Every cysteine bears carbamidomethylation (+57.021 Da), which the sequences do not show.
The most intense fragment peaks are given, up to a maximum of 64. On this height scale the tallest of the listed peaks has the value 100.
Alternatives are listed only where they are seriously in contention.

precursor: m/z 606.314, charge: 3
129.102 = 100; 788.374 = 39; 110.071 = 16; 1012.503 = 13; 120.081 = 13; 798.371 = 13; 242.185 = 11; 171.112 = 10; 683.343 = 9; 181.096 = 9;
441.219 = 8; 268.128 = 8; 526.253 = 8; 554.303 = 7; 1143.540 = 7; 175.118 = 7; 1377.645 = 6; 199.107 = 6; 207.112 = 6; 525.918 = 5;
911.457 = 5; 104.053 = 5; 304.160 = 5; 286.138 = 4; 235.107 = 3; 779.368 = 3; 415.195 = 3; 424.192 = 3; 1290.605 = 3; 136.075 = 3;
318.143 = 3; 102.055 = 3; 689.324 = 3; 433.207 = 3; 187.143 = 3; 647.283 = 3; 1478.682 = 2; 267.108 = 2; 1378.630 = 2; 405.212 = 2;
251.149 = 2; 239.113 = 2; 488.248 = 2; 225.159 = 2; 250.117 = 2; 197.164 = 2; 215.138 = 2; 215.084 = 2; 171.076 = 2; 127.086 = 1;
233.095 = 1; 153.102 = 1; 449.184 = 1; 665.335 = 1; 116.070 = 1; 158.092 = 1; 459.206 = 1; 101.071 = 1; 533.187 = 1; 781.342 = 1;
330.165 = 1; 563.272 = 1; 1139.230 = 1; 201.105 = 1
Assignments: immonium E 102.055; immonium M 104.053; immonium H 110.071; immonium F 120.081; y1-17 158.092; int(PT-28) 171.112; y1 175.118; int(PT-18) 181.096; int(TI-28) 187.143; int(PT) 199.107; int(SF-28) 207.112; int(MT-18) 215.084; int(TI) 215.138; b2-17 225.159; int(MT) 233.095; int(SF) 235.107; int(HE-28) 239.113; b2 242.185; int(LH) 251.149; int(HE) 267.108; int(PTS-18) 268.128; int(PTS) 286.138; y2 304.160; int(TID) 330.165; y3-17 424.192; int(PTSF) 433.207; y3 441.219; int(TIDE) 459.206; y13^3+ 525.918; y13^3+ isotope 526.253; y4 554.303; y9-18^2+ 563.272; y5-18 665.335; y5 683.343; y11^2+ 689.324; y13-18^2+ 779.368; y6-17 781.342; y13^2+ 788.374; y6 798.371; y7 911.457; y8 1012.503; y9 1143.540; y10 1290.605; y11 1377.645; y12 1478.682
Putative peptide: LKPTSFMTIDELHER
Confidence in the match: 0.99
Calculated mass: 1815.9189 Da; Bonds covered: 13 of 14; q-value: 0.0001; Taxon: Brugia malayi; Neutral mass: 1815.920 Da

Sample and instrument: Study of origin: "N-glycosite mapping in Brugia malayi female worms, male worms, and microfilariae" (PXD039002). The sample was prepared from Brugia malayi. Protein cleavage by trypsin. Data acquired on Q Exactive.